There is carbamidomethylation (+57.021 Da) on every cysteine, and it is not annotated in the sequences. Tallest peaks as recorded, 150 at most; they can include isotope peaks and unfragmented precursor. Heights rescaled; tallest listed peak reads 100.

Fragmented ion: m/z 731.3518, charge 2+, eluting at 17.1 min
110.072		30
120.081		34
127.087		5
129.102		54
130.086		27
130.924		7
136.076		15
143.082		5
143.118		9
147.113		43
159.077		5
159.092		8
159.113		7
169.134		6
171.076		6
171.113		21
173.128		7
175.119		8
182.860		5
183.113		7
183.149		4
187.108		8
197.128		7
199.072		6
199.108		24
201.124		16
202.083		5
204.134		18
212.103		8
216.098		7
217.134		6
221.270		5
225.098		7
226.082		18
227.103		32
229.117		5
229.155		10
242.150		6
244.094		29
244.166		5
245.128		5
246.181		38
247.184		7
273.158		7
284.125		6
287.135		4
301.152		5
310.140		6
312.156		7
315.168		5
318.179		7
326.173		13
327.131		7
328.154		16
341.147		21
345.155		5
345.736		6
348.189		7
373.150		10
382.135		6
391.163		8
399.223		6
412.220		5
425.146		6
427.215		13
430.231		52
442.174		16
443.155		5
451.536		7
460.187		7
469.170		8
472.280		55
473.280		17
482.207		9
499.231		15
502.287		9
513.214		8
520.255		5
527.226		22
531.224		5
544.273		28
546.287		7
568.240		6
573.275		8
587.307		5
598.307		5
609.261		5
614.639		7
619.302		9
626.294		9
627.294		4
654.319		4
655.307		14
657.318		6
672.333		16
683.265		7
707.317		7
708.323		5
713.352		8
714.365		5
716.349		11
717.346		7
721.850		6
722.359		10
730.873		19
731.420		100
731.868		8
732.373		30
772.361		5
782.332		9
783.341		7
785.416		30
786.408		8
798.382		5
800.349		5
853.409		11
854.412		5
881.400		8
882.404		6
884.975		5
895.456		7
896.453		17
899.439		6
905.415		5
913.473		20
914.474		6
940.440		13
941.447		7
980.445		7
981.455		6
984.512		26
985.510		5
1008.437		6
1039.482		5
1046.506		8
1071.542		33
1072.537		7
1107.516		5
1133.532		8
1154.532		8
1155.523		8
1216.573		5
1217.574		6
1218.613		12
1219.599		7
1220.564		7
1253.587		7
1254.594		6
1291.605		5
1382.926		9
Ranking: {"ENFSAQLQNPEGK": "99%"}
Formula: C62H96N18O23
Calculated monoisotopic mass: 1460.6896 Da
Precursor error: -0.4 ppm
Share of listed intensity explained: 35%
Bonds covered: 10 of 12
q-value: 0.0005
Source protein: Ribonucleoside-diphosphate reductase small chain 2 (RNR4, P49723)
Position in protein: 102-114
Species: Saccharomyces cerevisiae
Precursor neutral mass: 1460.689 Da
Cleavage: one end was not made by the enzyme
Marked peaks:
120.08	imm. F
129.10	y1-H2O
130.09	y1-NH3
147.11	y1
187.11	y2-NH3
204.13	y2
216.10	a2
226.08	b2-H2O
244.09	b2
284.13	int PEG
287.14	int SAQ
315.17	y3-H2O
328.15	y6-NH3 2+
341.15	int NPE
373.15	b3-H2O
391.16	b3
412.22	y4-H2O
430.23	y4
460.19	b4-H2O
531.22	b5-H2O
544.27	y5
654.32	y6-H2O
655.31	y6-NH3
672.33	y6
772.36	b7-H2O
785.42	y7
895.46	y8-H2O
896.45	y8-NH3
913.47	y8
914.47	y8 13C
984.51	y9
985.51	y9 13C
1071.54	y10
1072.54	y10 13C
1218.61	y11

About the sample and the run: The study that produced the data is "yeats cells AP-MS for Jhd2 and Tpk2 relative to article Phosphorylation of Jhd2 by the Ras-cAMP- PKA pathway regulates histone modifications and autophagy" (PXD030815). Sampled organism(s): Saccharomyces cerevisiae. Conditions of this sample: material: affinity-purified protein complexes from cell lysate; medium: YPD rich medium; time: grown to OD600 1.0; extract: anti-FLAG or IgG bead affinity purification, on-bead trypsin digest. enzyme=trypsin. Which instrument and fragmentation? Q Exactive HF and HCD.